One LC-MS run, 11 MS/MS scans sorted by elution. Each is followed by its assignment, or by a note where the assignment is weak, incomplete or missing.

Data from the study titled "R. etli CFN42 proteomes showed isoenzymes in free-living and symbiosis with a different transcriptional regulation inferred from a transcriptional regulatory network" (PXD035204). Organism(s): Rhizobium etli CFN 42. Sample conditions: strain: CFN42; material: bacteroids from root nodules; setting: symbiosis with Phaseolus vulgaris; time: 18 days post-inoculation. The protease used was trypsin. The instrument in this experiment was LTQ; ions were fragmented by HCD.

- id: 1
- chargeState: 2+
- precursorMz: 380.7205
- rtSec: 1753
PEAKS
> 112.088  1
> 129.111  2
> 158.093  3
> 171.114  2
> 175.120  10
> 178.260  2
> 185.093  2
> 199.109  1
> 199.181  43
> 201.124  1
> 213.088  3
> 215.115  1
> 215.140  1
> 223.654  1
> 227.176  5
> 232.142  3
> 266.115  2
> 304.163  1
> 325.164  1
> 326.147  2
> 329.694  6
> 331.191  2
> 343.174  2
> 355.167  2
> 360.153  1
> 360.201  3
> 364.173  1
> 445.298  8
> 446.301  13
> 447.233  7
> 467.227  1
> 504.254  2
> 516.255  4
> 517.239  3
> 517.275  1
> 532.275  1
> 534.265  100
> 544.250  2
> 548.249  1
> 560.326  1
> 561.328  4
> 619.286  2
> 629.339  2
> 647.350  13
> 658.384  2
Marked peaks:
mz,ion
112.088,Imm-R-NH3
158.093,y1-NH3
175.120,y1
199.181,a2
201.124,int IS
215.115,y2-NH3
227.176,b2
232.142,y2
343.174,y3-NH3
360.153,int SSQG
360.201,y3
447.233,y4
516.255,y5-H2O
517.239,y5-NH3
534.265,y5
629.339,y6-H2O
647.350,y6
Top candidate: LISSQGR (confidence 0.98)
Modifications: none
Calculated monoisotopic mass: 759.4239 Da
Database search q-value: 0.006
Protein's organism: Rhizobium etli
Residues whose order the peaks leave open: none

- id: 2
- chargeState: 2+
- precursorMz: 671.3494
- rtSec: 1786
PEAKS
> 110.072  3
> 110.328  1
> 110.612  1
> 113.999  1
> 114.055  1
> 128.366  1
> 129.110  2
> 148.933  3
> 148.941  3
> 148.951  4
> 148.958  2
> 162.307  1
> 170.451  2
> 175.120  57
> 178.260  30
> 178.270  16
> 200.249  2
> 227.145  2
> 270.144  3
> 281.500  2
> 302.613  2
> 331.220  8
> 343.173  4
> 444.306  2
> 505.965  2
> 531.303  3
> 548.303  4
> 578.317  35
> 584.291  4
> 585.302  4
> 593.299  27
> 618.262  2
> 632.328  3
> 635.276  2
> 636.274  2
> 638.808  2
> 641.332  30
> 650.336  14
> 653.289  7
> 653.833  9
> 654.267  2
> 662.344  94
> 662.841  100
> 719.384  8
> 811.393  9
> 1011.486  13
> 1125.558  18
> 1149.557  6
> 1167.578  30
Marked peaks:
mz,ion
175.120,y1
331.220,y2
343.173,b3
531.303,y4
578.317,y9++
584.291,b10++
585.302,b5
662.344,precursor-H2O++
662.841,precursor-NH3++
811.393,b7
1011.486,b9
1149.557,b10-H2O
1167.578,b10
Top candidate: ADREIPEAERR (confidence 0.65)

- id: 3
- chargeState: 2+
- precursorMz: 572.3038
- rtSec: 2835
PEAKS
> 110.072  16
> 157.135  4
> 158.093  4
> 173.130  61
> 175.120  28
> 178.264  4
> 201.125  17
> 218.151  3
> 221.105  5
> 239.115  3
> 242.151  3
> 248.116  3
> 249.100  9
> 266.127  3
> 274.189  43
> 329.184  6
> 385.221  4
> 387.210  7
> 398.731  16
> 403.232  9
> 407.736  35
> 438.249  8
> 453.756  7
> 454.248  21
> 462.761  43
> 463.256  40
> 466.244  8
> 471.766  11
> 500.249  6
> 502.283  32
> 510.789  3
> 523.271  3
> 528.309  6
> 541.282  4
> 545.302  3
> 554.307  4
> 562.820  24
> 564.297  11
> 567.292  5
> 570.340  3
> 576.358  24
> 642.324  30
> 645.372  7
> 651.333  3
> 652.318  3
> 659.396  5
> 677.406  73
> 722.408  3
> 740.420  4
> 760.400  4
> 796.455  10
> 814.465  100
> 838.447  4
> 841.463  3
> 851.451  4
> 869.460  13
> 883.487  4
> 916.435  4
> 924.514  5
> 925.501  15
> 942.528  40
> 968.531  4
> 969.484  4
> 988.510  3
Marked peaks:
mz,ion
157.135,a2
158.093,y1-NH3
175.120,y1
387.210,y6++
502.283,y4
642.324,b6
838.447,b8
969.484,b9
Top candidate: ALADRDPVMR (confidence 0.30)

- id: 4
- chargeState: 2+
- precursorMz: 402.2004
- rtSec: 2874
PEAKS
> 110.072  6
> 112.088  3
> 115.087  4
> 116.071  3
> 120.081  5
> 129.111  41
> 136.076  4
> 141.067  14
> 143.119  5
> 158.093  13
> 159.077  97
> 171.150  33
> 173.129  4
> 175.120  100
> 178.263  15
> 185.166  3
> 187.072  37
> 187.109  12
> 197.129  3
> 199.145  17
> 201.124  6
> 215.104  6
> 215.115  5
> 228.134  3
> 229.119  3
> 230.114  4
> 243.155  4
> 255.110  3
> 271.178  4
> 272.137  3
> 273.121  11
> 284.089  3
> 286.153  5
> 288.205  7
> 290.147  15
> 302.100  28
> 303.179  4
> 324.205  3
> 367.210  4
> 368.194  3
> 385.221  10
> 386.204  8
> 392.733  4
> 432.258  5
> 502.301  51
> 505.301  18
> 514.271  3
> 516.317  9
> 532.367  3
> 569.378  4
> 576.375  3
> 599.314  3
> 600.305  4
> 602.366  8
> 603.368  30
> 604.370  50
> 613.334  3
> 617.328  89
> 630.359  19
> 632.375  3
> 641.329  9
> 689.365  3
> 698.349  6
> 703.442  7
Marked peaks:
mz,ion
112.088,Imm-R-NH3
158.093,y1-NH3
159.077,a2
175.120,y1
187.072,b2
187.109,int DV-CO
201.124,int LD-CO
215.104,int DV
229.119,int LD
272.137,y2-H2O
273.121,y2-NH3
284.089,b3-H2O
290.147,y2
302.100,b3
385.221,y3-H2O
386.204,y3-NH3
502.301,y4
599.314,y5-H2O
600.305,y5-NH3
617.328,y5
Top candidate: DADVLDR (confidence 0.55)

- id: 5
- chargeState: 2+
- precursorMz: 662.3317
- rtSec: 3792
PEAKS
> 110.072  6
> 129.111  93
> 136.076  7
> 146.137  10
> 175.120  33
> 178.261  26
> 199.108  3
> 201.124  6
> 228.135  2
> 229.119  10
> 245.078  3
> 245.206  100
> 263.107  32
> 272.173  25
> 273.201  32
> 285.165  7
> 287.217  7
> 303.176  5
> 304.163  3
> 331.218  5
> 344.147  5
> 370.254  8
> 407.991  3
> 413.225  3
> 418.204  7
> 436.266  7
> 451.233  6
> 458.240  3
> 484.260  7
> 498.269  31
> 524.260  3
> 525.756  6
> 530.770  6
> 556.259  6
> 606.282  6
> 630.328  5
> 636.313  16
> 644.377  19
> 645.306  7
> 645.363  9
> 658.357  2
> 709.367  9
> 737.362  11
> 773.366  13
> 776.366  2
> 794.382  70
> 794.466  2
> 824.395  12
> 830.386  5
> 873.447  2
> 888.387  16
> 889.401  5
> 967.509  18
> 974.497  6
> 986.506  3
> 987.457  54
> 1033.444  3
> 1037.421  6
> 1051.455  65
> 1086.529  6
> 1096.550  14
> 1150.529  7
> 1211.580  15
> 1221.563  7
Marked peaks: no ion series assigned
Top candidate: no peptide assigned

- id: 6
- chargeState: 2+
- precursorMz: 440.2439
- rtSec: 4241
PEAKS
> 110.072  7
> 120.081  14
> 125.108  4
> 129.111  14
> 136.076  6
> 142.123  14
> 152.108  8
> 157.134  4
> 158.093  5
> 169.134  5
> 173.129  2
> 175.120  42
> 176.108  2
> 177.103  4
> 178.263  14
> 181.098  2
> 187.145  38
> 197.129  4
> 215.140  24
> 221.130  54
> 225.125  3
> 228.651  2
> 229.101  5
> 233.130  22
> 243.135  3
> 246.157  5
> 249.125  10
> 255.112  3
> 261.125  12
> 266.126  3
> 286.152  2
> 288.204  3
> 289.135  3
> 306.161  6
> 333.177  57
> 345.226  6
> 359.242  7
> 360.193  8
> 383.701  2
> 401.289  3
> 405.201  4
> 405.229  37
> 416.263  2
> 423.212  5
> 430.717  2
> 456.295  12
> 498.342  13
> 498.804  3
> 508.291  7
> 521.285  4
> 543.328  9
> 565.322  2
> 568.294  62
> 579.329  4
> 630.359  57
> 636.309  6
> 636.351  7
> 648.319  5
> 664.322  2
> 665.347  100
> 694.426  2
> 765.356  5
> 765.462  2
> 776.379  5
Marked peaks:
mz,ion
136.076,Imm-Y
158.093,y1-NH3
175.120,y1
187.145,a2
197.129,b2-H2O
215.140,b2
233.130,int PY-CO
261.125,int PY
289.135,y2-NH3
306.161,y2
333.177,y5++
360.193,int PYV
383.701,y6++
405.229,y3
568.294,y4
648.319,y5-NH3
665.347,y5
Top candidate: LTPYVMR (confidence 0.98)
Modifications: none
Calculated monoisotopic mass: 878.4684 Da
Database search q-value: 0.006
Residues whose order the peaks leave open: none
Probable co-eluting peptide: TFSSPLAR (2+, m/z 439.74): y2 246.157, b2 249.125, y3 359.242, y4 456.295, y5 543.328, y6 630.359

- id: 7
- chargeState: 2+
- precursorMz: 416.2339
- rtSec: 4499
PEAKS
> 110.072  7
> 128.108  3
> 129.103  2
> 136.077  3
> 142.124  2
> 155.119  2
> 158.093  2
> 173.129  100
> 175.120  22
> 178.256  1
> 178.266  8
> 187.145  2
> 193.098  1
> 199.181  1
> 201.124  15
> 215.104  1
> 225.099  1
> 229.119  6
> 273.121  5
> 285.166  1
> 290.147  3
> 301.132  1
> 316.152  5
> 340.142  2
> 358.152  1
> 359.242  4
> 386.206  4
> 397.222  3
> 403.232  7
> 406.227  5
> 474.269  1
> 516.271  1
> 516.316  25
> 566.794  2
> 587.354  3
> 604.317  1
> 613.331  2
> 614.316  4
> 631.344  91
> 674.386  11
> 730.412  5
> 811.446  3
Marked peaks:
mz,ion
158.093,y1-NH3
173.129,a2
175.120,y1
201.124,b2
215.104,int VD
229.119,int DL
273.121,y2-NH3
290.147,y2
316.152,b3
386.206,y3-NH3
403.232,y3
516.316,y4
613.331,y5-H2O
614.316,y5-NH3
631.344,y5
730.412,y6
Top candidate: TVDLLDR (confidence 0.98)
Modifications: none
Calculated monoisotopic mass: 830.4498 Da
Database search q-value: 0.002
Protein's organism: Rhizobium etli
Residues whose order the peaks leave open: none
Probable co-eluting peptide: LTGYHSLDALR (3+, m/z 415.89): y3 359.242, y4 474.269, y5 587.354, y6 674.386, y7 811.446

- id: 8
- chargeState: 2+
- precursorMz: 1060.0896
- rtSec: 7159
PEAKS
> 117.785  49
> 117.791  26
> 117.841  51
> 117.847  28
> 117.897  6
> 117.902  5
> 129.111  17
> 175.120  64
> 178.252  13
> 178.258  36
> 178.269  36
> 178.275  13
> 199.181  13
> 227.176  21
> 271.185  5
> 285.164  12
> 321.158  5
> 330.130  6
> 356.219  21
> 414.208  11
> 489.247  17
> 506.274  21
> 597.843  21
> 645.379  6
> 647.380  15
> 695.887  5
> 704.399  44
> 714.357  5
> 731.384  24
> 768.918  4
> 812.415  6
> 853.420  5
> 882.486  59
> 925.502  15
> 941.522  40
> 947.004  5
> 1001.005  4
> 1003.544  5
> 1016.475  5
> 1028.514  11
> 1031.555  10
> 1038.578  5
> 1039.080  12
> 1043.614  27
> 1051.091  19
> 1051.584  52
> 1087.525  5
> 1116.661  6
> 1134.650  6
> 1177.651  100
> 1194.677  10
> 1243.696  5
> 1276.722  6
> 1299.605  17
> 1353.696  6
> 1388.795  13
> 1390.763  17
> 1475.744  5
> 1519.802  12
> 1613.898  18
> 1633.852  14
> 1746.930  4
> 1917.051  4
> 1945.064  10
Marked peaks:
mz,ion
175.120,y1
199.181,a2
227.176,b2
321.158,y2-NH3
356.219,b3
489.247,y4-NH3
506.274,y4
597.843,y10++
647.380,y11++
695.887,y12-NH3++
704.399,y12++
714.357,y6-NH3
731.384,y6
768.918,y13++
882.486,y15++
925.502,b8
941.522,y8
947.004,y16++
1003.544,y17++
1051.091,precursor-H2O++
1051.584,precursor-NH3++
1177.651,y10-NH3
1194.677,y10
1276.722,y11-NH3
1388.795,b12
1390.763,y12-NH3
1519.802,y13-NH3
1613.898,b14
1633.852,y14-NH3
1746.930,y15-NH3
1945.064,b17
Top candidate: ILEINENVPRPLPQPAYR (confidence 0.99)
Modifications: none
Calculated monoisotopic mass: 2118.1586 Da
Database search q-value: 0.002
Protein's organism: Rhizobium etli
Residues whose order the peaks leave open: I4-N5, P9-R10, P11-L12, P13-Q14, P15-Y17

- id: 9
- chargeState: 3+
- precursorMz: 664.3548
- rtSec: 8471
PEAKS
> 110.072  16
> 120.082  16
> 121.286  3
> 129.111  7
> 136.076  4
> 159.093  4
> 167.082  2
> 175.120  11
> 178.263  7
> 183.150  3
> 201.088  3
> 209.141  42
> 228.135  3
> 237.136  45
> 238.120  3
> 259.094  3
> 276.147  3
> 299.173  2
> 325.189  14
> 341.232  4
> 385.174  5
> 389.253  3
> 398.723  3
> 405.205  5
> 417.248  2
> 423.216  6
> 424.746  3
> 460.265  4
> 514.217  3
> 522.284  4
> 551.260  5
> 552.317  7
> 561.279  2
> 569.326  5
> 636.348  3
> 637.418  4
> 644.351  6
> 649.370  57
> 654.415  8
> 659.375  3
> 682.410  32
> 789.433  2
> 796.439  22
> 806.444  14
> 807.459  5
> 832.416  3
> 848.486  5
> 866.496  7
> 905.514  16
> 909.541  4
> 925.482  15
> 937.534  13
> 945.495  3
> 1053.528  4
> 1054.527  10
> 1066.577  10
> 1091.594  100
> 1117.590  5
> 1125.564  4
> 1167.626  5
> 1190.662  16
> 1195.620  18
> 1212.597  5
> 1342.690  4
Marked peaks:
mz,ion
120.082,Imm-F
136.076,Imm-Y
175.120,y1
325.189,y5++
341.232,b3
385.174,int PSAE
389.253,y3
398.723,y6++
424.746,b8-H2O++
460.265,b9-H2O++
552.317,y4
569.326,b5
649.370,y5
654.415,a6
682.410,b6
796.439,y6
848.486,b8-H2O
866.496,b8
909.541,a9
937.534,b9
1066.577,b10
Top candidate: AIRPMLPSAEQFPYTLR picked at isotope +1 (confidence 0.90)
Modifications: none
Calculated monoisotopic mass: 1989.0506 Da
Residues whose order the peaks leave open: A1-R3, P4-M5, P7-S8, T15-L16
Probable co-eluting peptide: HVWVFIELER (2+, m/z 664.36): b2 237.136, y3 417.248, b3 423.216, b4 522.284, y5 659.375, y6 806.444, y7 905.514, y8 1091.594, y9 1190.662

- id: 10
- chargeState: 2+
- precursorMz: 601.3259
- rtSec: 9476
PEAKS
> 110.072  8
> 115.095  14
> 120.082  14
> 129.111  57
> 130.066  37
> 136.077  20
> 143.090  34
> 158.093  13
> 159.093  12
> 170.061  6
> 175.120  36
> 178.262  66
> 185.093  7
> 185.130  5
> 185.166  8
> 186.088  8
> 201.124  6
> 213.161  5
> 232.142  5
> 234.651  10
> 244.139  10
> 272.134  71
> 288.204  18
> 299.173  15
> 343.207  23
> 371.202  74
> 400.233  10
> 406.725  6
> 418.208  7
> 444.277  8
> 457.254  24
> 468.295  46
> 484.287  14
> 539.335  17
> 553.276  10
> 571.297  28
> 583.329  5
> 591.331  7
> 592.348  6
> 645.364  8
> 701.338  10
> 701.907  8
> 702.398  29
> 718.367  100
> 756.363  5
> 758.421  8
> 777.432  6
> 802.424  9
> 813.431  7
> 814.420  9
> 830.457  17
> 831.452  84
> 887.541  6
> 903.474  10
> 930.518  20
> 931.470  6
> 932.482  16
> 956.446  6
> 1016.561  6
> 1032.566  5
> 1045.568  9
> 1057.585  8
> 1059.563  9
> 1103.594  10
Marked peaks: no ion series assigned
Top candidate: not identified

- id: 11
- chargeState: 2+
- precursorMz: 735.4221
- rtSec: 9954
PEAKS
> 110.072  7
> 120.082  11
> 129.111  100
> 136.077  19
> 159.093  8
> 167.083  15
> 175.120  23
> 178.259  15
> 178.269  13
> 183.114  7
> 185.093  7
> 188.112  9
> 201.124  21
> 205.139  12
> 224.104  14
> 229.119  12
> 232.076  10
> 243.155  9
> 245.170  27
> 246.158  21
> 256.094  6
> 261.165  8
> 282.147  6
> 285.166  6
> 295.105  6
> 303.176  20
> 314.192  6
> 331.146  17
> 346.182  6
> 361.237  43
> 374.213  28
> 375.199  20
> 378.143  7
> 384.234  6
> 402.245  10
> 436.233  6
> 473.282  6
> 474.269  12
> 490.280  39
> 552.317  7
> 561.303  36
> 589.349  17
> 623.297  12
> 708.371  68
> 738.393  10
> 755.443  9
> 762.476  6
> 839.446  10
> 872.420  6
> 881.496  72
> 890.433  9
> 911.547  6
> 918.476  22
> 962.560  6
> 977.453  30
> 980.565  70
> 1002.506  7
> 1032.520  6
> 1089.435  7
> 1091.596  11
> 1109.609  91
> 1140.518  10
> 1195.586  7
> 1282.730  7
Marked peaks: no ion series assigned
Top candidate: no reliable match
A peptide near this m/z would explain some peaks: IGFDDMHDTGIYTWTYLR (3+, m/z 735.35): y1 175.120, y4 552.317, y5 738.393, y6 839.446, y7 1002.506, b10 1089.435